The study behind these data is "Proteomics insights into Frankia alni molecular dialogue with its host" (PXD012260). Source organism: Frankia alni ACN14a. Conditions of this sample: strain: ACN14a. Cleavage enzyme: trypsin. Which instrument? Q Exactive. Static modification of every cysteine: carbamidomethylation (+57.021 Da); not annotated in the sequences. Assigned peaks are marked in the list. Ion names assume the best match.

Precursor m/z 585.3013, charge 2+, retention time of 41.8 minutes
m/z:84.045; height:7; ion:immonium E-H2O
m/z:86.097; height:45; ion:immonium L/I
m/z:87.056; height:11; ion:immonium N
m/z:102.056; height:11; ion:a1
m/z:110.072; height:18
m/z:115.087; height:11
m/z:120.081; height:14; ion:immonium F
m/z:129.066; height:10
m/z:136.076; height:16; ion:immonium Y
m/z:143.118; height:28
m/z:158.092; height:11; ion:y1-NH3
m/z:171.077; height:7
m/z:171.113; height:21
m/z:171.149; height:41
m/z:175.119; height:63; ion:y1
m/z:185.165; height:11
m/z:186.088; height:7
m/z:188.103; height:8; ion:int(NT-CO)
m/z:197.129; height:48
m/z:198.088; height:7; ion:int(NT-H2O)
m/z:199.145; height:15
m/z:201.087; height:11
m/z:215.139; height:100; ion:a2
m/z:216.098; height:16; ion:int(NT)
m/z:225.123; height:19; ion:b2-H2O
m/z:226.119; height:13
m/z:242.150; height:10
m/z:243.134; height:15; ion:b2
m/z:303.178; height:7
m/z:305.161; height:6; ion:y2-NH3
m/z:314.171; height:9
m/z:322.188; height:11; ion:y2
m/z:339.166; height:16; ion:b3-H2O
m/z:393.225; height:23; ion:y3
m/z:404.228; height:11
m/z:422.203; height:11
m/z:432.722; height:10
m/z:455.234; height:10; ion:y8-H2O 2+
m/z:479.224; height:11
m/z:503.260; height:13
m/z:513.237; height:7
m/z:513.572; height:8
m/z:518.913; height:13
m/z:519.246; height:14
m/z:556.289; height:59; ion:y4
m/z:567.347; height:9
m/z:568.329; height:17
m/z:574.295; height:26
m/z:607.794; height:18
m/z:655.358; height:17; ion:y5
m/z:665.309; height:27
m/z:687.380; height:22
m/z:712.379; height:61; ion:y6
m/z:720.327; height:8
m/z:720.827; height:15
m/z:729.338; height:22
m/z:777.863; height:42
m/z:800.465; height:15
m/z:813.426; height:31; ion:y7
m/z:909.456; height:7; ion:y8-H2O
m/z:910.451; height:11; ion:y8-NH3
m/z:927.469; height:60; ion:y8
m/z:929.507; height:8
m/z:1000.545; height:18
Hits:
#1 EINTGVYAFR | 99%
Modified residues: none | Molecular formula: C53H80N14O16 | Precursor mass error: +0.3 ppm | Share of listed intensity explained: 52% | Bond coverage: 8 of 9 | Protein match: Bifunctional protein GlmU (glmU, Q0RCC2) | Location: 150-159 | Organism: Frankia alni | Precursor neutral mass: 1168.588 Da